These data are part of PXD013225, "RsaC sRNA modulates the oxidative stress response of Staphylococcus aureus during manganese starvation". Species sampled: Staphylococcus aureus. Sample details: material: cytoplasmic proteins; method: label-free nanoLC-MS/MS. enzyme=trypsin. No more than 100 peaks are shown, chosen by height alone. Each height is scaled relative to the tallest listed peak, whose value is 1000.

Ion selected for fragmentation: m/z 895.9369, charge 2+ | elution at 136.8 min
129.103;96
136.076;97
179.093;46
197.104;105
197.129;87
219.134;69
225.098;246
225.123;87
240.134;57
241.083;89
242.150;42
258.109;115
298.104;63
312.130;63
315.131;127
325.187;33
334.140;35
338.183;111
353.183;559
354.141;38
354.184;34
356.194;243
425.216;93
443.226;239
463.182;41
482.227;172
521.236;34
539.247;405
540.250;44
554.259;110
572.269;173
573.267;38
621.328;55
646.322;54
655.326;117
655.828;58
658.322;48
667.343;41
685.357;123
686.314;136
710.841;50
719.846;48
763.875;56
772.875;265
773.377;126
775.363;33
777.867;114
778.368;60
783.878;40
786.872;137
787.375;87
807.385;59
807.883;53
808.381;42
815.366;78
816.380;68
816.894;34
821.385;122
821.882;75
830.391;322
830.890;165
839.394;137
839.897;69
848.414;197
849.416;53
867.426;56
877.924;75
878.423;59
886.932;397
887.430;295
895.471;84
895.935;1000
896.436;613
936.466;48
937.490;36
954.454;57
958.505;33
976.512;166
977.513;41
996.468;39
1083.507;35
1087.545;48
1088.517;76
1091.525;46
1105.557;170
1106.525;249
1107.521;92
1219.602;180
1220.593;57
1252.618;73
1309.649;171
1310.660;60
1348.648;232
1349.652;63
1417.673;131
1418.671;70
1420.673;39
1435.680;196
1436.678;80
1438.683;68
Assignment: [-17.0265]-QLQEGFEKYIESHSI (0.99)
Elemental formula: C81H119N19O27
Calculated mass: 1789.8523 Da
Precursor mass error: +3.9 ppm
Residues whose order the peaks leave open: Q1-L2
Peak annotations: Imm-Y = 136.076 | internal SH-CO = 197.104 | a2 = 197.129 | y2 = 219.134 | internal SH = 225.098 | b2 = 225.123 | internal LQ = 242.150 | internal QE = 258.109 | internal SHS = 312.130 | internal QEG = 315.131 | a3 = 325.187 | internal EGF = 334.140 | y3-H2O = 338.183 | b3 = 353.183 | internal ESH = 354.141 | b3 13C = 354.184 | y3 = 356.194 | y4-H2O = 425.216 | y4 = 443.226 | internal EGFE = 463.182 | b4 = 482.227 | b5-H2O = 521.236 | b5 = 539.247 | b5 13C = 540.250 | y5-H2O = 554.259 | y5 = 572.269 | y5 13C = 573.267 | y11-H2O^2+ = 646.322 | y11^2+ = 655.326 | y11^2+ 13C = 655.828 | a6 = 658.322 | y6-H2O = 667.343 | y6 = 685.357 | b6 = 686.314 | y12-H2O^2+ = 710.841 | y12^2+ = 719.846 | y13-NH3^2+ = 775.363 | b13-H2O^2+ = 777.867 | b13-H2O^2+ 13C = 778.368 | y13^2+ = 783.878 | b13^2+ = 786.872 | b13^2+ 13C = 787.375 | b7 = 815.366 | b14-H2O^2+ = 821.385 | b14-H2O^2+ 13C = 821.882 | b14^2+ = 830.391 | b14^2+ 13C = 830.890 | y7 = 848.414 | y7 13C = 849.416 | parent-H2O^2+ = 886.932 | parent-H2O^2+ 13C = 887.430 | parent^2+ = 895.935 | parent^2+ 13C = 896.436 | y8-H2O = 958.505 | y8 = 976.512 | y8 13C = 977.513 | y9-H2O = 1087.545 | b9-H2O = 1088.517 | y9 = 1105.557 | b9 = 1106.525 | b9 13C = 1107.521 | b10 = 1219.602 | y10 = 1252.618 | y11 = 1309.649 | y11 13C = 1310.660 | b11 = 1348.648 | b11 13C = 1349.652 | b12-H2O = 1417.673 | b12-H2O 13C = 1418.671 | y12-H2O = 1420.673 | b12 = 1435.680 | b12 13C = 1436.678 | y12 = 1438.683